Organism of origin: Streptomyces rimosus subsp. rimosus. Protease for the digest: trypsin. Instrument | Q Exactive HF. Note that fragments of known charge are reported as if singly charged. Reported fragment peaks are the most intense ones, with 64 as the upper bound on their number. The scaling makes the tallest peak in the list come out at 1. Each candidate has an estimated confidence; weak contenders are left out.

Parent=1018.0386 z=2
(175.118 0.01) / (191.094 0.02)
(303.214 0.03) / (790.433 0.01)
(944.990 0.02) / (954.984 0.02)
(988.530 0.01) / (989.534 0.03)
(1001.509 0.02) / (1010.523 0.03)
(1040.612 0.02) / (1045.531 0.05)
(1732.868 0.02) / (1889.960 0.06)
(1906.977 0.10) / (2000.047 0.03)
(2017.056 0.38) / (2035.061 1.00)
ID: QREEIIAAGHAQIEADRK
Certainty: 0.60
Measured neutral mass: 2034.063 Da
Peak assignments:
mz,ion
303.21,y(2)+
1906.98,y(17)+
1732.87,b(16)+
944.99,b(17)++
1889.96,y(17)-NH3+
2035.06,precursor+